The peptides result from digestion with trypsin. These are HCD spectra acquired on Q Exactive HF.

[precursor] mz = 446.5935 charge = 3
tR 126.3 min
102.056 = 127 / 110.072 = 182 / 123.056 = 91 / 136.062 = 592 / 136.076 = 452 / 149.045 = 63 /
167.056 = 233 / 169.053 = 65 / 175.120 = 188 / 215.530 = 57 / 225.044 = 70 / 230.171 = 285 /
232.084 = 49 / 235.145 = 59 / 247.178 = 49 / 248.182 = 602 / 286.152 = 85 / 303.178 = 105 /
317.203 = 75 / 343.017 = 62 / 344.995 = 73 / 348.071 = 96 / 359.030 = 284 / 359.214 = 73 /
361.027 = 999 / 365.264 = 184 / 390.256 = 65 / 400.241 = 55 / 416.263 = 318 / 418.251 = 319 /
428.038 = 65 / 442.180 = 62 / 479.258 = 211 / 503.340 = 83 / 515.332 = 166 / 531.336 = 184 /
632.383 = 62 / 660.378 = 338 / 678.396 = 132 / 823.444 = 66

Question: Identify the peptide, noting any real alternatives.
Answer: (+229.16)-STIEYVIQR
Estimated confidence: confident, 99%

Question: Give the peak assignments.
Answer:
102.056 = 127 [immonium E] / 110.072 = 182 [none] / 123.056 = 91 [none] / 136.062 = 592 [none] / 136.076 = 452 [immonium Y] / 149.045 = 63 [none] /
167.056 = 233 [none] / 169.053 = 65 [none] / 175.120 = 188 [y1] / 215.530 = 57 [none] / 225.044 = 70 [none] / 230.171 = 285 [intact tag] /
232.084 = 49 [none] / 235.145 = 59 [none] / 247.178 = 49 [none] / 248.182 = 602 [none] / 286.152 = 85 [y2-NH3] / 303.178 = 105 [y2] /
317.203 = 75 [b1] / 343.017 = 62 [none] / 344.995 = 73 [none] / 348.071 = 96 [none] / 359.030 = 284 [none] / 359.214 = 73 [none] /
361.027 = 999 [none] / 365.264 = 184 [none] / 390.256 = 65 [a2] / 400.241 = 55 [b2-H2O] / 416.263 = 318 [y3] / 418.251 = 319 [b2] /
428.038 = 65 [none] / 442.180 = 62 [none] / 479.258 = 211 [none] / 503.340 = 83 [a3] / 515.332 = 166 [y4] / 531.336 = 184 [b3] /
632.383 = 62 [a4] / 660.378 = 338 [b4] / 678.396 = 132 [y5] / 823.444 = 66 [b5]

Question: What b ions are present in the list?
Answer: b1, b2, b3, b4 and b5.